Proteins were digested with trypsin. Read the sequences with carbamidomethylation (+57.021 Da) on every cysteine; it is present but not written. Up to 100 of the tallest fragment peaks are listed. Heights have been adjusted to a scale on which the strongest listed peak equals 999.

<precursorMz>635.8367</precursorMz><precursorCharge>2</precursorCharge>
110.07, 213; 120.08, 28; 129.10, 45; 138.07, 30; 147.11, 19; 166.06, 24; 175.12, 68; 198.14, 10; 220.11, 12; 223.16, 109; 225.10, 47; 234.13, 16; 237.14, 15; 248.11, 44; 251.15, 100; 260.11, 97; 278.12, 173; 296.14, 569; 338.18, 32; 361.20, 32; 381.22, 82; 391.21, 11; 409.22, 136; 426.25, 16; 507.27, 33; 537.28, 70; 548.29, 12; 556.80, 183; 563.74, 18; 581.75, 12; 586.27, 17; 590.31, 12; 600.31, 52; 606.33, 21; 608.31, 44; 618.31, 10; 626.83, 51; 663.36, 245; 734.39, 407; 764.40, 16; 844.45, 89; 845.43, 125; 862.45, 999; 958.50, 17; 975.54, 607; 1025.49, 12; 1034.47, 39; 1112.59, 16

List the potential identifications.
ASHIQAGVNFAR
Match probability: 99%
Close rivals: none in contention

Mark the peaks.
175.12 y1 +R; 507.27 y4 +NFA; 606.33 y5 +V; 663.36 y6 +G; 734.39 y7 +A; 862.45 y8 +Q; 975.54 y9 +I; 1112.59 y10 +H; 556.80 y10²⁺; 600.31 y11²⁺ +S; 296.14 b3 +ASH; 409.22 b4 +I; 537.28 b5 +Q; 608.31 b6 +A; 764.40 b8 +GV; 845.43 y8-NH3; 548.29 y10-NH3²⁺; 278.12 b3-H2O; 391.21 b4-H2O; 590.31 b6-H2O; 381.22 a4; 626.83 precursor-H2O²⁺; 223.16 internal HI-CO; 225.10 internal SH; 251.15 internal HI; 338.18 internal SHI; 120.08 immonium F

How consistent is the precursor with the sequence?
Against the calculated m/z of 635.8362, the error is +0.8 ppm.

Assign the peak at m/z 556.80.
m/z 556.80, ion y10²⁺, the last 10 residues (HIQAGVNFAR), charge 2+.

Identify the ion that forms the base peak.
The m/z 862.45 peak is y8, meaning the last 8 residues (QAGVNFAR), charge 1+.

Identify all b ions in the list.
b3, b4, b5, b6 and b8.